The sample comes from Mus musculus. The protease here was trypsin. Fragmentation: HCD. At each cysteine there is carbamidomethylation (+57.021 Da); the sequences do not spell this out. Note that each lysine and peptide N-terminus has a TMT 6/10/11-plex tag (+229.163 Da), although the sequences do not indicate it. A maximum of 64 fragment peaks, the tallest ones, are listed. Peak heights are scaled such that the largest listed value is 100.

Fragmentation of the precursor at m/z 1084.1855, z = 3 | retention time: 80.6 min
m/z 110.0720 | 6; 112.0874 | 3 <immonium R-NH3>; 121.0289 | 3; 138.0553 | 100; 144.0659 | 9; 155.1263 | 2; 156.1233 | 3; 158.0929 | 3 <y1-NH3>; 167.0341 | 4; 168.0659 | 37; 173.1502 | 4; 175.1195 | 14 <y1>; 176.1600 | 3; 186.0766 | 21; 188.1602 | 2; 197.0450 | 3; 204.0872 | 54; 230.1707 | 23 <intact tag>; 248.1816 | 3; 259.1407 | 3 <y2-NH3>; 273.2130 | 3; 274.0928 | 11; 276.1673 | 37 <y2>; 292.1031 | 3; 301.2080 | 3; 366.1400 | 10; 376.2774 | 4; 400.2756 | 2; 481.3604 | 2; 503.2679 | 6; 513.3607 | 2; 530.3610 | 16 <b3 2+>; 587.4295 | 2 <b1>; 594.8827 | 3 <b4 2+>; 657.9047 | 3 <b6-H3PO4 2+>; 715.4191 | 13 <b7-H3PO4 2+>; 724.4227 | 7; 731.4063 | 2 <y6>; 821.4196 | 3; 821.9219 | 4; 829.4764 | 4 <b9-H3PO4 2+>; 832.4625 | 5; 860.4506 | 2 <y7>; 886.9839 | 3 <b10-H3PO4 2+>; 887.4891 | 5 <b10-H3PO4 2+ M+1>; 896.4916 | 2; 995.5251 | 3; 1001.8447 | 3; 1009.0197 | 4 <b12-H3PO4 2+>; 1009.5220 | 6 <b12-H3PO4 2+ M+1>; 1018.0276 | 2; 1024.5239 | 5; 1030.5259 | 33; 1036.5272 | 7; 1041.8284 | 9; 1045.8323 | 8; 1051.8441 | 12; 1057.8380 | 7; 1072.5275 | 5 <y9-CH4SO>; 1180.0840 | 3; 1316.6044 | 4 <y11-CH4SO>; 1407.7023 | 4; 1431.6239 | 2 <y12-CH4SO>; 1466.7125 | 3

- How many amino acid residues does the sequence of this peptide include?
  It has 21 residues.

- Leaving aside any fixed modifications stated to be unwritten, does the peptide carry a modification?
  Yes, as follows: phosphorylation on S6 and oxidation on M13.

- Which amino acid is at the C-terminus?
  Arginine [R].

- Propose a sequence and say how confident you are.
  KKDEGS[Phospho]DIDDEDM[Oxidation]EELLNDTR (confidence 99%)

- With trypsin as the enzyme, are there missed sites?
  2: after K1 and K2.

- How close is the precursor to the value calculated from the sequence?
  Calculation gives m/z 1084.1808, hence an error of +4.4 ppm.

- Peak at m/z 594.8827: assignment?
  m/z 594.8827 is labelled b4 2+, which refers to the first 4 residues (KKDE), charge 2+.